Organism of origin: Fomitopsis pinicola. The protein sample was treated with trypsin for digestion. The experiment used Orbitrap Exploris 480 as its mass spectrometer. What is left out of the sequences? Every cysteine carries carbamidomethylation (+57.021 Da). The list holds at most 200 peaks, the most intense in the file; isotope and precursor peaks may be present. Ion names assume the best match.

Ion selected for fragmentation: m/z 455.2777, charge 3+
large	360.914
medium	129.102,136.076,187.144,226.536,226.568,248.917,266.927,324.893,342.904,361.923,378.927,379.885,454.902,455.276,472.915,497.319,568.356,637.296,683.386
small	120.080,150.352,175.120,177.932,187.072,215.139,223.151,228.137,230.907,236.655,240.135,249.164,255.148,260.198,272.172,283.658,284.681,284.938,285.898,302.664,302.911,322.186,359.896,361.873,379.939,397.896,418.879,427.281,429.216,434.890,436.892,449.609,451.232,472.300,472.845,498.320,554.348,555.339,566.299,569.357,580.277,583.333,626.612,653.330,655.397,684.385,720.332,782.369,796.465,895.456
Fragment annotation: 175.120 y1 +R, 272.172 y2 +P, 497.319 y4 +PK, 249.164 y4²⁺, 568.356 y5 +A, 284.681 y5²⁺, 554.348 b5, 683.386 b6 +E, 796.465 b7 +I, 255.148 y2-NH3, 449.609 p-NH3³⁺, 498.320 y4 iso1, 569.357 y5 iso1, 684.385 b6 iso1
Proposed sequence: IRGINEIAPKPR
Certainty: good, 90%
PTMs: none | Chemical formula: C60H106N20O16 | Cleavages seen: 6 of 11 | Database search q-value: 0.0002 | Measured neutral mass: 1362.811 Da | Residues the ladder does not order: I1-N5, P9-K10
Probable co-eluting peptide: LRGQQM[Oxidation]GEEFR [z=3] - 322.186 y2, 451.232 y3, 455.276 b4, 583.333 b5, 637.296 y5